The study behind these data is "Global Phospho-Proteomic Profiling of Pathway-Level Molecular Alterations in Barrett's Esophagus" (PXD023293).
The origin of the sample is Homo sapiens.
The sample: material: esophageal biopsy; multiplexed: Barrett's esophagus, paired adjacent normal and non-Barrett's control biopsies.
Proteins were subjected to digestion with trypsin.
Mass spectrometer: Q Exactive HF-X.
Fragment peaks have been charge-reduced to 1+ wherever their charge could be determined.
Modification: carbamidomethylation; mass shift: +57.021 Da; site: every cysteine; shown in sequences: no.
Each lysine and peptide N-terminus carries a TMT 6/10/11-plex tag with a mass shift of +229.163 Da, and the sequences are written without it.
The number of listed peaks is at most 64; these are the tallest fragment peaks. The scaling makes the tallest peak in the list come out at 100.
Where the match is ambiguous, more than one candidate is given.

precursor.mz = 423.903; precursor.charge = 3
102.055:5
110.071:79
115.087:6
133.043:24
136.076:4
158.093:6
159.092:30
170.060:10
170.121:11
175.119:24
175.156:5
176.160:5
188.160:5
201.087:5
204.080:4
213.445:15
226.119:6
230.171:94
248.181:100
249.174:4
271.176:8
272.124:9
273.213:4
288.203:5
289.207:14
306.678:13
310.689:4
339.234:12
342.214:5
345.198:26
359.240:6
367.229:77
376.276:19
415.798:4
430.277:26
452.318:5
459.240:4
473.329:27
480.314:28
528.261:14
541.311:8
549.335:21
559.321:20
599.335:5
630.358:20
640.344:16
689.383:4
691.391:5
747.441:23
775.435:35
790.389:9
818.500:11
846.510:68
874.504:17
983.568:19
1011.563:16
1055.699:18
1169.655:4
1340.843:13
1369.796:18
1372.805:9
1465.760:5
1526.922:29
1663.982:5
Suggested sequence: HLCAEAALR (0.99)
Monoisotopic mass: 1268.6862 Da
From protein: Proliferation-associated protein 2G4 (PA2G4, Q9UQ80)
Location: 147-155
Stretches of unproven order: none
Assignments: y1 (175.12); y2 (288.20); y3 (359.24); y4 (430.28); y5 (559.32); y6 (630.36); y7 (790.39); b1 (367.23); b2 (480.31); b3 (640.34); y1-17 (158.09); y2-17 (271.18); y3-17 (342.21); y5-18 (541.31); y6-18^2 (306.68); a1 (339.23); a2 (452.32); AEA internal (272.12); imm E (102.06); imm H (110.07); imm C(cam) (133.04); cleaved tag (230.17)